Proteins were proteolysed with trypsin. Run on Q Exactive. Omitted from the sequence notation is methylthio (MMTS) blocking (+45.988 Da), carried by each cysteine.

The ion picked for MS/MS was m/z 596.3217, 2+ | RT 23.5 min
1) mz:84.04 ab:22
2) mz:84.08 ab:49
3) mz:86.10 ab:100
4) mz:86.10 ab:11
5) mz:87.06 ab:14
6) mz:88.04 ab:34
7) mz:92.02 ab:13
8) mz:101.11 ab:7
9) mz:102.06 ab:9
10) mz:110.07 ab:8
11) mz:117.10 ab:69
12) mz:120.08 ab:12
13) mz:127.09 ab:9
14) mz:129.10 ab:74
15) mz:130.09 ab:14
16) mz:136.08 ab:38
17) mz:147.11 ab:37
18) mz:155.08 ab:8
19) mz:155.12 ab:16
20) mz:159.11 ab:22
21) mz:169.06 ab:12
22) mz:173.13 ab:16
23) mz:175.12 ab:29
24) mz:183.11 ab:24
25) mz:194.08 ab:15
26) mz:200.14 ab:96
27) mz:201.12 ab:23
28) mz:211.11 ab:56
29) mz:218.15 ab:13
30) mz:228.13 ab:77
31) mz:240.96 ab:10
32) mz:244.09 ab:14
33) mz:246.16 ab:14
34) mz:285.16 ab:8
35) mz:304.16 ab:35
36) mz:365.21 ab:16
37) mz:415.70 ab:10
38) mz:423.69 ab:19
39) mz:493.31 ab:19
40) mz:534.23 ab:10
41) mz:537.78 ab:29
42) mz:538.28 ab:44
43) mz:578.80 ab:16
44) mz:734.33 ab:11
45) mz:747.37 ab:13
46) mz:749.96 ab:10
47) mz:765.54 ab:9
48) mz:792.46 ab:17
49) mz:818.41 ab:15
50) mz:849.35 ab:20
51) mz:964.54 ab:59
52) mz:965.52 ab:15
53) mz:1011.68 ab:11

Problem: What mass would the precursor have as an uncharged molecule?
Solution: Subtract 1.00728 from the m/z and multiply the result by 2: 1190.629 Da.

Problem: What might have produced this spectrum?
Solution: VQGDALDKFAK
Reliability: high, 99%

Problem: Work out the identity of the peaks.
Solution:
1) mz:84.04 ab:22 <immonium Q-NH3>
2) mz:84.08 ab:49 <immonium K-NH3>
3) mz:86.10 ab:100 <immonium L/I>
4) mz:86.10 ab:11 <n/a>
5) mz:87.06 ab:14 <n/a>
6) mz:88.04 ab:34 <immonium D>
7) mz:92.02 ab:13 <n/a>
8) mz:101.11 ab:7 <immonium K>
9) mz:102.06 ab:9 <n/a>
10) mz:110.07 ab:8 <n/a>
11) mz:117.10 ab:69 <n/a>
12) mz:120.08 ab:12 <immonium F>
13) mz:127.09 ab:9 <n/a>
14) mz:129.10 ab:74 <y1-H2O>
15) mz:130.09 ab:14 <y1-NH3>
16) mz:136.08 ab:38 <n/a>
17) mz:147.11 ab:37 <y1>
18) mz:155.08 ab:8 <n/a>
19) mz:155.12 ab:16 <n/a>
20) mz:159.11 ab:22 <n/a>
21) mz:169.06 ab:12 <n/a>
22) mz:173.13 ab:16 <n/a>
23) mz:175.12 ab:29 <n/a>
24) mz:183.11 ab:24 <n/a>
25) mz:194.08 ab:15 <n/a>
26) mz:200.14 ab:96 <a2>
27) mz:201.12 ab:23 <y2-NH3>
28) mz:211.11 ab:56 <b2-NH3>
29) mz:218.15 ab:13 <y2>
30) mz:228.13 ab:77 <b2>
31) mz:240.96 ab:10 <n/a>
32) mz:244.09 ab:14 <int GDA>
33) mz:246.16 ab:14 <n/a>
34) mz:285.16 ab:8 <b3>
35) mz:304.16 ab:35 <n/a>
36) mz:365.21 ab:16 <y3>
37) mz:415.70 ab:10 <n/a>
38) mz:423.69 ab:19 <n/a>
39) mz:493.31 ab:19 <y4>
40) mz:534.23 ab:10 <n/a>
41) mz:537.78 ab:29 <y10-H2O++>
42) mz:538.28 ab:44 <y10-NH3++>
43) mz:578.80 ab:16 <n/a>
44) mz:734.33 ab:11 <n/a>
45) mz:747.37 ab:13 <n/a>
46) mz:749.96 ab:10 <n/a>
47) mz:765.54 ab:9 <n/a>
48) mz:792.46 ab:17 <y7>
49) mz:818.41 ab:15 <n/a>
50) mz:849.35 ab:20 <n/a>
51) mz:964.54 ab:59 <n/a>
52) mz:965.52 ab:15 <n/a>
53) mz:1011.68 ab:11 <n/a>

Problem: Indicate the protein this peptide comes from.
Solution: Malate dehydrogenase, cytoplasmic (LOC108252409, A0A3Q0ITA9), residues 26 to 36.

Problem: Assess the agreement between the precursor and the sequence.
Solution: The expected m/z is 596.3220, making the error -0.6 ppm.

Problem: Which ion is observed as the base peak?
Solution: m/z 86.10 corresponds to immonium L/I, i.e. the immonium ion of leucine or isoleucine.